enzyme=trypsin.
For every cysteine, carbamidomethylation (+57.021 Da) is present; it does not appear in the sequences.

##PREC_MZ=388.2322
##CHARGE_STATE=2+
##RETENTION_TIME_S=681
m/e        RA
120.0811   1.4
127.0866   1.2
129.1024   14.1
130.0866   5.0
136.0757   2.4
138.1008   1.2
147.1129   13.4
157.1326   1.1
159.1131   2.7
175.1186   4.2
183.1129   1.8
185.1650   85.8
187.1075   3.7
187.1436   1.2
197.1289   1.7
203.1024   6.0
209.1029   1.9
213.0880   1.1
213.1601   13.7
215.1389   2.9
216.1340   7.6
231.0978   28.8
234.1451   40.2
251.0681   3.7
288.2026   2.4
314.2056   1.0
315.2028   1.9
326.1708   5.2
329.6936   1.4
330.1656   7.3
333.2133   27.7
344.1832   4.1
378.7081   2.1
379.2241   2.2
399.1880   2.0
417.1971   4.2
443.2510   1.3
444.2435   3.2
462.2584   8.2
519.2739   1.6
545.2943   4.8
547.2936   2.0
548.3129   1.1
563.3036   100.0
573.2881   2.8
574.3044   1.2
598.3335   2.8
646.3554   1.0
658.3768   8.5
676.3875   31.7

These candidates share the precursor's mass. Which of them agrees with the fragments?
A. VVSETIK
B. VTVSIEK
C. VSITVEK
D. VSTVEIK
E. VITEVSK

E, i.e. VITEVSK. Counting the matched b and y ions gives 2 for A, 2 for B, 3 for C, 3 for D and 9 for E.

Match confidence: very strong, 99%
Matched peaks:
147.11: y1
234.15: y2
333.21: y3
462.26: y4
563.30: y5
676.39: y6
213.16: b2
314.21: b3
443.25: b4
129.10: y1-H2O
130.09: y1-NH3
216.13: y2-H2O
315.20: y3-H2O
444.24: y4-H2O
545.29: y5-H2O
658.38: y6-H2O
329.69: y6-H2O²⁺
185.17: a2
379.22: precursor-H2O²⁺
159.11: int(VS-CO)
187.11: int(VS)
187.14: int(IT-CO)
197.13: int(IT-H2O)
203.10: int(TE-CO)
213.09: int(TE-H2O)
215.14: int(IT)
231.10: int(TE)
326.17: int(ITE-H2O)
330.17: int(TEV)
344.18: int(ITE)
417.20: int(TEVS)